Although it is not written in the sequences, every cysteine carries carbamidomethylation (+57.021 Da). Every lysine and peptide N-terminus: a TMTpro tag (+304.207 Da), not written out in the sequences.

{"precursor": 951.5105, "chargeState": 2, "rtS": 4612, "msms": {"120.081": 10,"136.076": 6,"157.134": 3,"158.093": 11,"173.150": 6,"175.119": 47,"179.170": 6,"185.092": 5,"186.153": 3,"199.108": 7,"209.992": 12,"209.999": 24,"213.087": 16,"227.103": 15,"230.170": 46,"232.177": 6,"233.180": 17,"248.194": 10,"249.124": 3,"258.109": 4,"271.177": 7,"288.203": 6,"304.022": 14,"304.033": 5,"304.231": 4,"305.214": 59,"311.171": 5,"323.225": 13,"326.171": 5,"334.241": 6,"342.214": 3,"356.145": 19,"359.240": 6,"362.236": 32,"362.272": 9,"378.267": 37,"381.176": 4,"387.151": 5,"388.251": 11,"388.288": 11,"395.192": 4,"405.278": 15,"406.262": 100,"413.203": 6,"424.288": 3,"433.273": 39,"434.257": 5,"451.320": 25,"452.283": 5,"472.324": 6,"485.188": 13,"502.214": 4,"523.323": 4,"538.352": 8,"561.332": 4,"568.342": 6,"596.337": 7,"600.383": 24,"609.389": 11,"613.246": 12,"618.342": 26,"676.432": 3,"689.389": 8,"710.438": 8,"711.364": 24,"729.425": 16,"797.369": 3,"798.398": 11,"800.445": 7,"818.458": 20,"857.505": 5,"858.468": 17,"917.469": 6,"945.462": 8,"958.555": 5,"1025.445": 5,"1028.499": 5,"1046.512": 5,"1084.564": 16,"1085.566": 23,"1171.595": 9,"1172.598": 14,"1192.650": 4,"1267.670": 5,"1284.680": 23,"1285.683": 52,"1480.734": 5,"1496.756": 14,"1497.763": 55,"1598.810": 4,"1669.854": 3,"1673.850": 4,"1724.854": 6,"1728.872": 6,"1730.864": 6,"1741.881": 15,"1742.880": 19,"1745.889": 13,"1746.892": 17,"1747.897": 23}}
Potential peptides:
1. TPDLSPEEEQLALR, probability 99%
Modified residues: only the fixed ones
Precursor error: -0.1 ppm
Intensity explained: 38%
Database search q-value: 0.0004
Protein: Urocanate hydratase (Uroc1, D3ZIC2)
Protein positions: 33-46
Taxon: Rattus norvegicus
Order taken from the database: P2-D3, P6-E7
Fragment assignments: 158.09 [y1-17] | 175.12 [y1] | 271.18 [y2-17] | 288.20 [y2] | 305.21 [cleaved tag] | 326.17 [int PDL] | 342.21 [y3-17] | 356.15 [int PEE] | 359.24 [y3] | 378.27 [a1] | 387.15 [int EEQ] | 406.26 [b1] | 413.20 [int PDLS] | 472.32 [y4] | 485.19 [int PEEE] | 600.38 [y5] | 613.25 [int PEEEQ] | 618.34 [b3] | 729.43 [y6] | 800.45 [b5-18] | 818.46 [b5] | 858.47 [y7] | 1084.56 [y9] | 1171.60 [y10] | 1284.68 [y11] | 1496.76 [y13]

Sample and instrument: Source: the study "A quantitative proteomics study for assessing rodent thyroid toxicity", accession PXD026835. The sample analysed here came from Rattus norvegicus. Sample conditions: strain: Wistar (RjHan:WI), male; material: liver; fraction: 1. The enzyme used for digestion was trypsin. Fragment spectra were generated by HCD and measured on Q Exactive HF.